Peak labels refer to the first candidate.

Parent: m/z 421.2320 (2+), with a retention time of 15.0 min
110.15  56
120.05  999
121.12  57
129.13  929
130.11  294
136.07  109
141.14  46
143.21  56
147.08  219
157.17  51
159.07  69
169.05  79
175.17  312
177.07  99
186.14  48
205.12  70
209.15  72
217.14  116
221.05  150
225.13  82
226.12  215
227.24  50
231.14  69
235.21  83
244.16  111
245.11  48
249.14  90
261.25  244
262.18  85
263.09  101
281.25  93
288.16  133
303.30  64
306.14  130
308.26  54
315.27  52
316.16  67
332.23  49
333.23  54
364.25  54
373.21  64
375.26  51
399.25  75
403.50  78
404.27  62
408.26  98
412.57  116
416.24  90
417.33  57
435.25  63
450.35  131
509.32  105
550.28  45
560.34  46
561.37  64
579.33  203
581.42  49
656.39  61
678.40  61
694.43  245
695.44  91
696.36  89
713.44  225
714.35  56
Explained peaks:
- 147.08: y1 +K
- 261.25: y2 +N
- 408.26: y3 +F
- 509.32: y4 +T
- 656.39: y5 +F
- 713.44: y6 +G
- 186.14: b2 +KG
- 333.23: b3 +F
- 581.42: b5 +TF
- 129.13: y1-H2O
- 244.16: y2-NH3
- 169.05: b2-NH3
- 315.27: b3-H2O
- 316.16: b3-NH3
- 416.24: b4-H2O
- 678.40: b6-NH3
- 412.57: p-H2O^2
- 120.05: imm F
- 714.35: y6+i
Best match: KGFTFNK (confidence 99%)
Mods: none | Calculated mass: 840.4494 Da | Matched intensity: 46% | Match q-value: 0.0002 | Protein match: Protein GrpE 2 (grpE2, P57281) | Residues: 169-175 | Measured neutral mass: 840.449 Da | Order not shown by the fragments: none

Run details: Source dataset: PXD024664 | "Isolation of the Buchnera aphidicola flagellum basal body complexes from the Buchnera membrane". Organism of origin: Buchnera aphidicola str. APS (Acyrthosiphon pisum). Sample details: strain: APS (symbiont of Acyrthosiphon pisum); material: Buchnera cells isolated from pea aphids; host: Acyrthosiphon pisum line LSR1, 4th instar. The proteins had been digested by trypsin. Instrument of acquisition: Orbitrap Fusion. The fragment scans are low resolution (about ±0.5 m/z).